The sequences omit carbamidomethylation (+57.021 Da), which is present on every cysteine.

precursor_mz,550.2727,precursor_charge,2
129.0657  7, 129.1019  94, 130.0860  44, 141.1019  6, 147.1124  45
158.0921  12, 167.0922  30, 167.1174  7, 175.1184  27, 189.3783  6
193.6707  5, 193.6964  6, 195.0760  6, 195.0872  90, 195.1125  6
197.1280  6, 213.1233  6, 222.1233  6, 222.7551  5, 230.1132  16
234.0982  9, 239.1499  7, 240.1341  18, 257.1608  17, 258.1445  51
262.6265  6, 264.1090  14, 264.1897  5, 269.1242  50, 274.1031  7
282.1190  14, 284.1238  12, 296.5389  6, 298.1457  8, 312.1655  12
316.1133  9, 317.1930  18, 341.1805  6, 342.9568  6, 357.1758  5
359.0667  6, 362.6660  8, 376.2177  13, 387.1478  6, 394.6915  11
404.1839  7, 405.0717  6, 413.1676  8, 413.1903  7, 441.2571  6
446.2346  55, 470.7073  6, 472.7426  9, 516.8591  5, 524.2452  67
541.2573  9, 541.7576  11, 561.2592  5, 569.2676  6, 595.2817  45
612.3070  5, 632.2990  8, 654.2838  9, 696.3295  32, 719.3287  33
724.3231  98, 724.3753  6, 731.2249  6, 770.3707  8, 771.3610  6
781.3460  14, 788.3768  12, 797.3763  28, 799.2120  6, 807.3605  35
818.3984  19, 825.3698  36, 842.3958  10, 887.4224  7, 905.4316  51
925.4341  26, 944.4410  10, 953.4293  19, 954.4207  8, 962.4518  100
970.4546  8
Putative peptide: (+26)-ERPDAETQK
Confidence: 0.70
Other candidates: anything else, probability 0.30
Measured neutral mass: 1098.531 Da
Matched peaks:
- y1, 147.1124
- y3, 376.2177
- y7, 788.3768
- y7 2+, 394.6915
- y8 2+, 472.7426
- b2, 312.1655
- b4, 524.2452
- b4 2+, 262.6265
- b5, 595.2817
- b5 2+, 298.1457
- b6, 724.3231
- b6 2+, 362.6660
- b7, 825.3698
- b7 2+, 413.1903
- b8, 953.4293
- y1-H2O, 129.1019
- y1-NH3, 130.0860
- y2-H2O, 257.1608
- y2-NH3, 258.1445
- y7-H2O, 770.3707
- b7-H2O, 807.3605
- b7-H2O 2+, 404.1839
- a6, 696.3295
- a7, 797.3763
- a8, 925.4341
- precursor-NH3 2+, 541.7576
- PDA internal, 284.1238
- DAE internal, 316.1133
- PDAE internal, 413.1676

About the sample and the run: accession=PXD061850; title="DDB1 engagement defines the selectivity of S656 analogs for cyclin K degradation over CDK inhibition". Biological source: Homo sapiens. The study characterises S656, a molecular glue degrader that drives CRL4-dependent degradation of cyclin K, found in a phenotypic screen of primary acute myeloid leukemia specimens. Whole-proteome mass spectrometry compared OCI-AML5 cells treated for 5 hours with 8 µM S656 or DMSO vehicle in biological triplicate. Sample details: strain: OCI-AML5; material: cells. Cleavage enzyme: trypsin. Instrument and fragmentation method: Q Exactive HF, HCD.